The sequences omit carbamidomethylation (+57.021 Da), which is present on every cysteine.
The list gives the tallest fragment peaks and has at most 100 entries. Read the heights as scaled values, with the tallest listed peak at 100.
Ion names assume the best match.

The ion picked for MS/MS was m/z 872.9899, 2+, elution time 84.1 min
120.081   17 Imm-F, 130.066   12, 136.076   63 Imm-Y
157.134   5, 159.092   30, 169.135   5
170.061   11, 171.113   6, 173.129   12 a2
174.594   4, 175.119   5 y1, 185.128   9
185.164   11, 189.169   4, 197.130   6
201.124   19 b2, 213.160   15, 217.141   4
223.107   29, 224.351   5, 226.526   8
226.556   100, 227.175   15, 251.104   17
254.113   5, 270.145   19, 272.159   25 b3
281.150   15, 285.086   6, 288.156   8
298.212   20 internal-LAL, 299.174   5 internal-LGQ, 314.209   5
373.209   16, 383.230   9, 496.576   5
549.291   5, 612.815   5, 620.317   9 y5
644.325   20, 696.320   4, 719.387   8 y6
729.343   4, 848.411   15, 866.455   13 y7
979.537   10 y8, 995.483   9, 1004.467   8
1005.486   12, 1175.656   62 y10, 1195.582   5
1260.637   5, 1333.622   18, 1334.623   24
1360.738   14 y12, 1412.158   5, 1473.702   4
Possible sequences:
1) SLALGQPVIFVAPNYR - very high
Modified residues: none; Chemical formula: C82H129N21O21; Calculated mass: 1743.9672 Da; Error: -1.1 ppm; Intensity explained: 35%; Bond coverage: 9 of 15; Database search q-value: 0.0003; Protein: Carboxylic ester hydrolase (FOMPIDRAFT_1156199, S8EJQ6); Precursor neutral mass: 1743.965 Da; Order not shown by the fragments: S1-L2, G5-Q6, P7-V8, A12-Y15

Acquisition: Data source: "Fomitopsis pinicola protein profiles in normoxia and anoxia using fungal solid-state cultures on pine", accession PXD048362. The sample was sourced from Fomitopsis pinicola. Shotgun proteomics compared the brown-rot fungus Fomitopsis pinicola grown in solid-state culture on pine wood under normoxia (air) and anoxia (nitrogen). The aim was to characterise the molecular changes, including wood-degrading enzymes, induced by each atmosphere. Enzyme used for proteolysis: trypsin. The measurements were made on Orbitrap Exploris 480.